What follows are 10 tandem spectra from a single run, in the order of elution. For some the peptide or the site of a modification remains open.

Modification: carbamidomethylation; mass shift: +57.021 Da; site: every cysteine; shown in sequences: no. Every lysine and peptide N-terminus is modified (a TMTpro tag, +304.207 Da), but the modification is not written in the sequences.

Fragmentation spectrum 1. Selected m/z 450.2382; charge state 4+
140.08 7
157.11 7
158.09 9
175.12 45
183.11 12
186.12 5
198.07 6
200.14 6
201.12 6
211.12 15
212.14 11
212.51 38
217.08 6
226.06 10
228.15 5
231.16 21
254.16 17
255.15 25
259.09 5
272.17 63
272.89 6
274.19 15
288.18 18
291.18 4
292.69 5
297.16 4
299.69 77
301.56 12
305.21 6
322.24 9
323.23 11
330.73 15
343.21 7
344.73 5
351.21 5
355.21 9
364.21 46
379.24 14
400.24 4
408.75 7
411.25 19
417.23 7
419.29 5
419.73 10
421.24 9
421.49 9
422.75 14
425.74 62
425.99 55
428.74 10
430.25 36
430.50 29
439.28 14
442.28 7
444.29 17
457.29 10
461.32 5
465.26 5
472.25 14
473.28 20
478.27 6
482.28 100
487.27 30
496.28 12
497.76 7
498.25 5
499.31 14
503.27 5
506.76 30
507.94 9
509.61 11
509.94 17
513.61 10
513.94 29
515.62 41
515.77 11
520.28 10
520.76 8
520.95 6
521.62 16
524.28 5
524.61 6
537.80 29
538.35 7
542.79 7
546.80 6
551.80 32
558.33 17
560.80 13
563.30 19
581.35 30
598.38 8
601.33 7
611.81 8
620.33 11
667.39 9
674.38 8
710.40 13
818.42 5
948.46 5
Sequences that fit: {"RNLS[Phospho]SEEVARPR": "95%"}
Error: +1.0 ppm | Matched intensity: 56% | Bond coverage: 10 of 11 | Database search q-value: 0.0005 | Species: Mus musculus | Observed mass: 1796.924 Da
Ions assigned:
y1 +R 175.12
y2 +P 272.17
y4 +AR 499.31
y5 +V 598.38
y5++ 299.69
y6++ +E 364.21
y7++ +E 428.74
y8++ +S 472.25
b1 +R 461.32
b1++ 231.16
b2++ +N 288.18
b3++ +L 344.73
y1-H2O 157.11
y1-NH3 158.09
y2-H2O 254.16
y2-NH3 255.15
y3-NH3 411.25
y4-NH3 482.28
y5-NH3 581.35
y5-NH3++ 291.18
y6-NH3 710.40
y6-H2O++ 355.21
y7-H2O++ 419.73
y9-H3PO4++ 506.76
y10-H3PO4++ 563.30
y11-H3PO4++ 620.33
b2-NH3 558.33
b4-H3PO4++ 379.24
b5-H3PO4++ 422.75
b6-H3PO4++ 487.27
b7-H3PO4++ 551.80
b8-H3PO4++ 601.33
precursor-H3PO4++++ 425.74
int. SE 217.08
int. AR 228.15
int. EE 259.09
whole tag 305.21
precursor-H3PO4++++ isotope 425.99

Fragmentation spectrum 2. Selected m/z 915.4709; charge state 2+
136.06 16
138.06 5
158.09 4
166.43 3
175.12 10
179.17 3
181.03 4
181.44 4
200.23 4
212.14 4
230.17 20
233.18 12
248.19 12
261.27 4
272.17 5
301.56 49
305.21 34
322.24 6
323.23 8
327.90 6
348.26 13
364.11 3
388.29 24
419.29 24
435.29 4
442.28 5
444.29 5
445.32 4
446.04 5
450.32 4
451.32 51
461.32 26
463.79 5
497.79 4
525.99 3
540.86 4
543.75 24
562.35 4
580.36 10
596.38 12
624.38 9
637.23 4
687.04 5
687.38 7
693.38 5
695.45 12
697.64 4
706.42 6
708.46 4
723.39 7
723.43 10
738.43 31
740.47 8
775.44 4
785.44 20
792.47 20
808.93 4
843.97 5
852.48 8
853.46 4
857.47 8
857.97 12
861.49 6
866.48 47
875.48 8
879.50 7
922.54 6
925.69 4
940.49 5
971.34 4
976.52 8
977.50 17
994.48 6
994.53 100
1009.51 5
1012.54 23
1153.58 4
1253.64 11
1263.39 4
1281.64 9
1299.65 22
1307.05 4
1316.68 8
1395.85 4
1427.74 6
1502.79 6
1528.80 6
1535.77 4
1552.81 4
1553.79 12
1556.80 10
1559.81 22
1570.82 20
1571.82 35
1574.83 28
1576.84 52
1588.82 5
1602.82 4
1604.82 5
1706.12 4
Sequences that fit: {"RYVS[Phospho]SDGTEK": "95%"}
Error: +3.0 ppm | Matched intensity: 33% | Bond coverage: 7 of 9 | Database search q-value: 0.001 | Species: Mus musculus | Observed mass: 1828.927 Da
Ions assigned:
y1 +K 451.32
y2 +E 580.36
y4 +GT 738.43
y5 +D 853.46
y6 +S 940.49
b1 +R 461.32
b2 +Y 624.38
y2-H2O 562.35
y7-H3PO4 1009.51
b3-NH3 706.42
b4-H3PO4 792.47
b5-H3PO4 879.50
b6-H3PO4 994.53
b9-H3PO4 1281.64
a2 596.38
a3 695.45
precursor-H3PO4++ 866.48
whole tag 305.21

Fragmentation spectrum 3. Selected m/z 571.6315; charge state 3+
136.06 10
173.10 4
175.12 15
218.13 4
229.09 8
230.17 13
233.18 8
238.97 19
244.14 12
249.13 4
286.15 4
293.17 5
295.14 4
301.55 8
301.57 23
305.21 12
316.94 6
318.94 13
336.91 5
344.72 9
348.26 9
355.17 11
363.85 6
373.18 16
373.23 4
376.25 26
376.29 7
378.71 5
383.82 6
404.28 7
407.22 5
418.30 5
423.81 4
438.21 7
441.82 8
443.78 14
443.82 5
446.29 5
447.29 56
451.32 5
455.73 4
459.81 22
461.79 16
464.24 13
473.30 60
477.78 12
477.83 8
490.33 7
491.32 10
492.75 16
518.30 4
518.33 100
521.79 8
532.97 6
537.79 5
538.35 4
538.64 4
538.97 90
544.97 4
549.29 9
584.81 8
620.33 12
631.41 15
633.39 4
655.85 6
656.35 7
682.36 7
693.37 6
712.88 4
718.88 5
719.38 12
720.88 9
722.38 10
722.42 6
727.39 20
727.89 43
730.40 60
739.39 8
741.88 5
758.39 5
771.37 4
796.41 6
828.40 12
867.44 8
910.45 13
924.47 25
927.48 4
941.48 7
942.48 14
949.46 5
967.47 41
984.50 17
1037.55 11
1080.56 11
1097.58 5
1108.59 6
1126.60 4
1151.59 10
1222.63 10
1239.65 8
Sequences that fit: {"AAALGGGGGGLRES[Phospho]R": "99%"}
Error: +2.1 ppm | Matched intensity: 37% | Bond coverage: 5 of 14 | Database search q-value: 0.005 | Species: Mus musculus | Observed mass: 1711.873 Da
Ions assigned:
y1 +R 175.12
b1 +A 376.25
b2 +A 447.29
b3 +A 518.33
b4 +L 631.41
y2-H3PO4 244.14
y3-H3PO4 373.18
y7-H3PO4++ 378.71
y8-H3PO4++ 407.22
y10-H3PO4 927.48
y10-H3PO4++ 464.24
y11-H3PO4 984.50
y11-H3PO4++ 492.75
y12-H3PO4 1097.58
y12-H3PO4++ 549.29
y13-H3PO4++ 584.81
y14-H3PO4 1239.65
y14-H3PO4++ 620.33
a1 348.26
a3 490.33
precursor-H3PO4+++ 538.97
int. GGGG 229.09
whole tag 305.21

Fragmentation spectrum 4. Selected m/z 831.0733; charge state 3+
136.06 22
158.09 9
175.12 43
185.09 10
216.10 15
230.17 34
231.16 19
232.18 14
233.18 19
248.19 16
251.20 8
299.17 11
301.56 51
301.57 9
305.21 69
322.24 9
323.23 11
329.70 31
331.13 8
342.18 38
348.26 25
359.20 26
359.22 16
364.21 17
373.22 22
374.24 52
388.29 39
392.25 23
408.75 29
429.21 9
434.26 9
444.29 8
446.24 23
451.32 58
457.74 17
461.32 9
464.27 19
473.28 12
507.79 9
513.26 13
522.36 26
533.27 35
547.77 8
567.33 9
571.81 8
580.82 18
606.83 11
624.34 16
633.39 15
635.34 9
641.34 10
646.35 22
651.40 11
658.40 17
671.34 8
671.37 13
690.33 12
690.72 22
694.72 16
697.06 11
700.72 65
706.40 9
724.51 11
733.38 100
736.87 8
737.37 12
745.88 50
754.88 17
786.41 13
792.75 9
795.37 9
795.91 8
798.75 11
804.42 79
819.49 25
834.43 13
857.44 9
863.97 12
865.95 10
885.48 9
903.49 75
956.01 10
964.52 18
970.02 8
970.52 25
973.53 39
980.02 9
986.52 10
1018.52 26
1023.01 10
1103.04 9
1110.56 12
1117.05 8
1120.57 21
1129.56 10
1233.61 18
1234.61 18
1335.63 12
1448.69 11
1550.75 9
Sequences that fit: {"RQS[Phospho]SVTSQSQDVASLSSPSR": "90%", "RQSS[Phospho]VTSQSQDVASLSSPSR": "5%"}
The doubt is over which residue is modified.
Error: -2.2 ppm | Matched intensity: 42% | Bond coverage: 12 of 19 | Species: Mus musculus | Observed mass: 2490.198 Da
Ions assigned for the first candidate:
y1 +R 175.12
y3 +PS 359.20
y4 +S 446.24
y5 +S 533.27
y6 +L 646.35
y7 +S 733.38
y8 +A 804.42
y9 +V 903.49
y10 +D 1018.52
y12 +SQ 1233.61
y14 +SQ 1448.69
b1 +R 461.32
b1++ 231.16
y1-NH3 158.09
y3-NH3 342.18
y4-NH3 429.21
y8-H2O 786.41
y9-H2O 885.48
y11-NH3 1129.56
b3-H3PO4 658.40
b3-H3PO4++ 329.70
b4-H3PO4++ 373.22
b6-H3PO4++ 473.28
b6-H2O++ 513.26
b8-H3PO4++ 580.82
b9-H3PO4++ 624.34
b11-H3PO4++ 745.88
int. SQD 331.13
whole tag 305.21
y12 isotope 1234.61

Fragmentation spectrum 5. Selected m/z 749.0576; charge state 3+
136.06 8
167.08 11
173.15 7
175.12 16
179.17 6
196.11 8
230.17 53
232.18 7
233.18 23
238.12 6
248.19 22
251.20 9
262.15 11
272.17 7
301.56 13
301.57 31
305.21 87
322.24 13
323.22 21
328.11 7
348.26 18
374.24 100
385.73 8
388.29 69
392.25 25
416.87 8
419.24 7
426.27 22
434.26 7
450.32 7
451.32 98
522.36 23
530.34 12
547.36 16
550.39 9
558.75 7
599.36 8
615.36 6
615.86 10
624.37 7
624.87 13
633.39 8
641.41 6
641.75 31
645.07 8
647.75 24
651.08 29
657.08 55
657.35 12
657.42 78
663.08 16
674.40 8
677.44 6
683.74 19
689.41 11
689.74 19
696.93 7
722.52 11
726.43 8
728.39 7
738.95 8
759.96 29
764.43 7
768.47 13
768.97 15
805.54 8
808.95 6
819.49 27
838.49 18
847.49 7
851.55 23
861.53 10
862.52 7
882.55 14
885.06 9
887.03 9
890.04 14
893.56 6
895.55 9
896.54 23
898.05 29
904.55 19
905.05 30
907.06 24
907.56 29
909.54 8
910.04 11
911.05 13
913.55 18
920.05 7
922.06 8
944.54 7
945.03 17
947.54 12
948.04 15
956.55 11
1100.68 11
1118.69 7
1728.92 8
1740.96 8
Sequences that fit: no confident match
Observed mass: 2244.151 Da

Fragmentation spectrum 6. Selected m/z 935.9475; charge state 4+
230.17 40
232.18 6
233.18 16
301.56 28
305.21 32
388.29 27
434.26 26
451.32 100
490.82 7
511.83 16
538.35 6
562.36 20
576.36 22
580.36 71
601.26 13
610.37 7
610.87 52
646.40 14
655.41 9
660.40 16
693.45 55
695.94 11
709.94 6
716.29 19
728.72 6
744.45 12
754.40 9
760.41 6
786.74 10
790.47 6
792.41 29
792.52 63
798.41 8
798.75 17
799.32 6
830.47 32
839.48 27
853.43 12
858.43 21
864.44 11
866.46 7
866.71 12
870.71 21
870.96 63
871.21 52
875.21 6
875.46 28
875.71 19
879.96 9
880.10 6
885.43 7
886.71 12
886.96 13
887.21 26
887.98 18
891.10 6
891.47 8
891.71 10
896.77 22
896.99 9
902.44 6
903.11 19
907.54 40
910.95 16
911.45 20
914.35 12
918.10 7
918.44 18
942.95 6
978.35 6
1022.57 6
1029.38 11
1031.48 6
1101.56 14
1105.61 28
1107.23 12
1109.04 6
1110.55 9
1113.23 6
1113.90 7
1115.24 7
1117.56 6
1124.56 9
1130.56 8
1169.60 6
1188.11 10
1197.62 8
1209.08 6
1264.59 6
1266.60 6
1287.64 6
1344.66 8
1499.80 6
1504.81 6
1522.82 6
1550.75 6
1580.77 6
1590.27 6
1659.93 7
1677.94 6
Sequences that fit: unidentified
Observed mass: 3739.761 Da

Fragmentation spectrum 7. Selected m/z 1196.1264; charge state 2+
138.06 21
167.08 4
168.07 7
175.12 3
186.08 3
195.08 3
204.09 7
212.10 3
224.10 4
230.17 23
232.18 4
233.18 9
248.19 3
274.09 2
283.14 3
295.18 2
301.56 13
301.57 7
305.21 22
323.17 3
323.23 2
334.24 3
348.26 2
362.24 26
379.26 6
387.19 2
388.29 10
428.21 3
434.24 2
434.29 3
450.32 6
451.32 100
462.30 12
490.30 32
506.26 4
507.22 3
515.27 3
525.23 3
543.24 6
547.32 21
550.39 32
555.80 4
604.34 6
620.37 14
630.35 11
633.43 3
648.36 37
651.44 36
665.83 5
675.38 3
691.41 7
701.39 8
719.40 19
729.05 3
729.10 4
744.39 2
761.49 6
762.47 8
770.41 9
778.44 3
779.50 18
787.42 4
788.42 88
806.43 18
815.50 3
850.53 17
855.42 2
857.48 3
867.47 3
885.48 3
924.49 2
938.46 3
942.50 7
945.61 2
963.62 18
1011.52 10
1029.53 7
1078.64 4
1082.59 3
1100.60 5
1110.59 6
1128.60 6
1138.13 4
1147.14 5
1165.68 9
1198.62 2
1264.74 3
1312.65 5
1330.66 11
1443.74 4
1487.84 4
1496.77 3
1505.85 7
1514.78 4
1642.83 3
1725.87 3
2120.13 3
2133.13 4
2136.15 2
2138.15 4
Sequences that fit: {"GQGTAS[Phospho]PGSVSDLAQTVK": "80%", "GQGTASPGS[Phospho]VSDLAQTVK": "15%"}
The doubt is over which residue is modified.
Species: Mus musculus | Observed mass: 2390.238 Da
Ions assigned for the first candidate:
y1 +K 451.32
y2 +V 550.39
y3 +T 651.44
y4 +Q 779.50
y5 +A 850.53
y6 +L 963.62
y7 +D 1078.64
y8 +S 1165.68
y9 +V 1264.74
y12 +PGS 1505.85
b1 +G 362.24
b2 +Q 490.30
b3 +G 547.32
b4 +T 648.36
b5 +A 719.40
y1-NH3 434.29
y3-H2O 633.43
y4-H2O 761.49
y4-NH3 762.47
y6-H2O 945.61
y12-H2O 1487.84
y14-H2O 1725.87
b4-H2O 630.35
b5-H2O 701.39
b6-H3PO4 788.42
b7-H3PO4 885.48
b8-H3PO4 942.50
b9-H3PO4 1029.53
b10-H3PO4 1128.60
b12-H3PO4 1330.66
b13-H3PO4 1443.74
b14-H3PO4 1514.78
b15-H3PO4 1642.83
a1 334.24
a2 462.30
a4 620.37
a5 691.41
precursor-H3PO4++ 1147.14
int. SDLA 387.19
int. DLAQ 428.21
int. PGSVSD 543.24
whole tag 305.21

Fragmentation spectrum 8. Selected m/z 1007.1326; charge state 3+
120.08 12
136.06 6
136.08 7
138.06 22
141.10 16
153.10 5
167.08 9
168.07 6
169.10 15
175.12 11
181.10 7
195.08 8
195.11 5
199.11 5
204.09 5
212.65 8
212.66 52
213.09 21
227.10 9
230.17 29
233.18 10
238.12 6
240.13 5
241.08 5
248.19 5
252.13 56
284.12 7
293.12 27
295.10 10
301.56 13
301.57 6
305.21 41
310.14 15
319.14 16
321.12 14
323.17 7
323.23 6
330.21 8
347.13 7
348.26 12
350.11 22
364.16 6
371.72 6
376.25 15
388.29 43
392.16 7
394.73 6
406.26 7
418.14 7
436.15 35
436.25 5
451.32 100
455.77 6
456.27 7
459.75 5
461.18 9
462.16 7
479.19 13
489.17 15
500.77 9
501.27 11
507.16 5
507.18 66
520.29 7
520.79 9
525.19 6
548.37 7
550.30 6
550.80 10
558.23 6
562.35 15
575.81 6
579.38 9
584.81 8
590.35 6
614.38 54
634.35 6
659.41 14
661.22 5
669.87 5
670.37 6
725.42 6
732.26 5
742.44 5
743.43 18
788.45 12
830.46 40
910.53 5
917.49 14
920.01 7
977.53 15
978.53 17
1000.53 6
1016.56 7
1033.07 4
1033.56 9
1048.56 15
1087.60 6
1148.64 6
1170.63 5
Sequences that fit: unassigned
Observed mass: 3018.376 Da

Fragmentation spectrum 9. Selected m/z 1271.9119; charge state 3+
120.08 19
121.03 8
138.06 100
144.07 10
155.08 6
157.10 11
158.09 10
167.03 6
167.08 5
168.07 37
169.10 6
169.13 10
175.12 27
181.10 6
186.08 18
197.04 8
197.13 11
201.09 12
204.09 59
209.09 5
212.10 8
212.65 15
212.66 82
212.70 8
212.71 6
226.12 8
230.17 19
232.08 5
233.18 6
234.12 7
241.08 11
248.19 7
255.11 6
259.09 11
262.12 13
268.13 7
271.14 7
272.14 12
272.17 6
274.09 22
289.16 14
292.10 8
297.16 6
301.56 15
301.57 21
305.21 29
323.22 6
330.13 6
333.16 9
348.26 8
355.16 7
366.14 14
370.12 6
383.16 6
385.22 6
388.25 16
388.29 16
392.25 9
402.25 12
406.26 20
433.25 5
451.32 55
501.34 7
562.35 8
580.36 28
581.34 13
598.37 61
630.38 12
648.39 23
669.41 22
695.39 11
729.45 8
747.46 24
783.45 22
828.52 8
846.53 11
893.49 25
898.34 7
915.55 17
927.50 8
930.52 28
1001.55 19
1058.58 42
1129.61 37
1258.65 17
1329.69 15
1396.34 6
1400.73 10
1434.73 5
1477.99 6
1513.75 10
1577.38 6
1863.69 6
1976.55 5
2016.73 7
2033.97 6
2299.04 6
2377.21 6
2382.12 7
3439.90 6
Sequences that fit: no reliable match
Observed mass: 3812.714 Da

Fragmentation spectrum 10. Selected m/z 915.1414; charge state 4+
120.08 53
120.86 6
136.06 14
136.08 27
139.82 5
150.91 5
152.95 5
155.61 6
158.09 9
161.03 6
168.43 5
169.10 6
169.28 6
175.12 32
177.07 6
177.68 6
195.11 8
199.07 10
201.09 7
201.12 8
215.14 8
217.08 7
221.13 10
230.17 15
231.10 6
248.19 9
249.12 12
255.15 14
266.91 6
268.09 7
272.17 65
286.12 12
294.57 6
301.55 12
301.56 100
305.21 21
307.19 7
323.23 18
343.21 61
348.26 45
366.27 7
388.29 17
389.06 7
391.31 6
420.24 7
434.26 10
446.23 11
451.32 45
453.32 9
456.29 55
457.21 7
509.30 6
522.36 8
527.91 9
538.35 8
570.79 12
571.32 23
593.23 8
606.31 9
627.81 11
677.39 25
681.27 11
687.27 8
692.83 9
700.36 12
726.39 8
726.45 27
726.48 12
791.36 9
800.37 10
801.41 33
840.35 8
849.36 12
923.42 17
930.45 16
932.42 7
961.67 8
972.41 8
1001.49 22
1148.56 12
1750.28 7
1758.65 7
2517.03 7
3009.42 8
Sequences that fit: {"RTDS[Phospho]T[Phospho]HSSNESEYTFSSEFAETEDIAPR": "10%", "RTDST[Phospho]HS[Phospho]SNESEYTFSSEFAETEDIAPR": "10%", "RTDS[Phospho]THS[Phospho]SNESEYTFSSEFAETEDIAPR": "10%", "RTDSTHS[Phospho]S[Phospho]NESEYTFSSEFAETEDIAPR": "10%", "something unlisted": "60%"}
The doubt is over which residue is modified.
Observed mass: 3656.536 Da
Ions assigned for the first candidate:
y1 +R 175.12
y2 +P 272.17
y3 +A 343.21
y4 +I 456.29
y5 +D 571.32
y6 +E 700.36
y7 +T 801.41
y8 +E 930.45
y9 +A 1001.49
y10 +F 1148.56
b3 +RTD 677.39
b14+++ 687.27
y1-NH3 158.09
y2-NH3 255.15
y8-NH3++ 457.21
y14-NH3++ 791.36
y16-NH3++ 923.42
b12-H3PO4++ 849.36
int. AP 169.10
int. TD-H2O 199.07
int. AE 201.09
int. TD 217.08
int. TF-CO 221.13
int. ET 231.10
int. TF 249.12
imm(F) 120.08
imm(Y) 136.08
whole tag 305.21

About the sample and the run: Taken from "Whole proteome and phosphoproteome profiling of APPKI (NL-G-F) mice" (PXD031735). The sample originates from Mus musculus. The sample: material: brain. enzyme=trypsin. Instrument used: Q Exactive HF. Fragmentation used: HCD.